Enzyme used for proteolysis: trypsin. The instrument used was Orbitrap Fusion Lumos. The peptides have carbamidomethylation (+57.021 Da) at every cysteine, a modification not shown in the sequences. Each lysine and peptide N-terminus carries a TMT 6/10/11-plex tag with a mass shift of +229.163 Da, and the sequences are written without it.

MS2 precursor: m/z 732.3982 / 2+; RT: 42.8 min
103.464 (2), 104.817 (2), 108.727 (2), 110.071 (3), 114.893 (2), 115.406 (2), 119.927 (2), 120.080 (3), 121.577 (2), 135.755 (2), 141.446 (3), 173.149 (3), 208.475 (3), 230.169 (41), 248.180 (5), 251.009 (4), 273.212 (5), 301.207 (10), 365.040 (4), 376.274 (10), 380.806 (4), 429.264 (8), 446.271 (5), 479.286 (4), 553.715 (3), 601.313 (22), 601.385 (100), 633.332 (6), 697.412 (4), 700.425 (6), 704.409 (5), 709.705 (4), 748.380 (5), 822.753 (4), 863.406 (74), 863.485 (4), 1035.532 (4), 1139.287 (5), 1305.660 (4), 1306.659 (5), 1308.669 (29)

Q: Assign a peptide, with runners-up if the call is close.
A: AQGDFDPGAK
Estimated confidence: 99%

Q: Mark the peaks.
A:
376.274	y1 +K
601.385	y4 +PGA
863.485	y6 +FD
1035.532	y8 +GD
301.207	b1 +A
429.264	b2 +Q
601.313	b4 +GD
748.380	b5 +F
863.406	b6 +D
273.212	a1
120.080	imm F
230.169	cleaved tag

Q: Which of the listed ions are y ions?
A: y1, y4, y6 and y8.

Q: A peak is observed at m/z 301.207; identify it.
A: That's b1 at m/z 301.207, in other words the first residue (A), charge 1+.

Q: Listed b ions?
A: b1, b2, b4, b5 and b6.

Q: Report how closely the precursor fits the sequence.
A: The theoretical m/z is 732.3984, which gives an error of -0.2 ppm.